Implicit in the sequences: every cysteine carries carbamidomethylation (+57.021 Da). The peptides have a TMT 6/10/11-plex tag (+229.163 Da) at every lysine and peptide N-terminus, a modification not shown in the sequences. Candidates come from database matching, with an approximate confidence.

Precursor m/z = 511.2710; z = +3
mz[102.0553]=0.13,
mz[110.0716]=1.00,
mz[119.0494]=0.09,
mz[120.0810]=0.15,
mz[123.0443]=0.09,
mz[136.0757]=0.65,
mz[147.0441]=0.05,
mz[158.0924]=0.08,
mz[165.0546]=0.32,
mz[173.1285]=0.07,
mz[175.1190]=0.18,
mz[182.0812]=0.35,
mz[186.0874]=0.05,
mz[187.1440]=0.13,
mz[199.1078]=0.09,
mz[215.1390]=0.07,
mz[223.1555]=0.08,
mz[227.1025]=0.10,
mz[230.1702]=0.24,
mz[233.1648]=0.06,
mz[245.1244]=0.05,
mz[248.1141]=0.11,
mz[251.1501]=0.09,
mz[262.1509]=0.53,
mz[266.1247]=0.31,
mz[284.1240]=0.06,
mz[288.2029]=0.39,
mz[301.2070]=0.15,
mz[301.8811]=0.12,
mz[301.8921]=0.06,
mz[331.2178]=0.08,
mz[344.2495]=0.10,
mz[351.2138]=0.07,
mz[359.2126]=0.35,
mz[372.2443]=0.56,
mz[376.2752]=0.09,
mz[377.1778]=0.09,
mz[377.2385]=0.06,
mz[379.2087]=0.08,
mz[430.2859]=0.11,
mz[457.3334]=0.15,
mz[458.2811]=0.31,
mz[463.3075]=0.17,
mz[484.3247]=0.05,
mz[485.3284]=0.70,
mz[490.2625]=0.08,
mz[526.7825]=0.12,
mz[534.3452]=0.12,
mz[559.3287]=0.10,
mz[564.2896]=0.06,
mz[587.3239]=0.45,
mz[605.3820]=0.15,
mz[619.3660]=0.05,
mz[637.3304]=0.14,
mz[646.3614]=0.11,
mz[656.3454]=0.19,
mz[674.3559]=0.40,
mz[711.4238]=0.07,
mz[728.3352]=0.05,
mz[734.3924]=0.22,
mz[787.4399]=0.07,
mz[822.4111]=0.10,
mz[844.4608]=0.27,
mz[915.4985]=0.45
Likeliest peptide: EVESIGAHLNAY
Confidence in the match: firm, 99%
Explained intensity: 51%
Cleavages seen: 9 of 11
Measured neutral mass: 1530.791 Da
Ion assignments: 102.0553 is Imm-E, 110.0716 is Imm-H, 136.0757 is Imm-Y, 158.0924 is internal NA-CO, 182.0812 is y1, 186.0874 is internal NA, 223.1555 is internal HL-CO, 230.1702 is tag ion, 251.1501 is internal HL, 266.1247 is internal GAH, 331.2178 is a1, 359.2126 is b1, 379.2087 is internal IGAH, 430.2859 is a2, 458.2811 is b2, 526.7825 is b8²⁺, 559.3287 is a3, 587.3239 is b3, 646.3614 is a4, 656.3454 is b4-H2O, 674.3559 is b4, 728.3352 is y7-NH3, 787.4399 is b5, 844.4608 is b6, 915.4985 is b7

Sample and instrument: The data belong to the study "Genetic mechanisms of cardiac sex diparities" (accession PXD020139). The sample was taken from Mus musculus. Sample details: material: heart; mixed conditions: sexes and strains or genotypes in one TMT set; fraction: 3. Proteolysis: trypsin. The peptide ions were fragmented by HCD; the mass spectrometer was Q Exactive HF.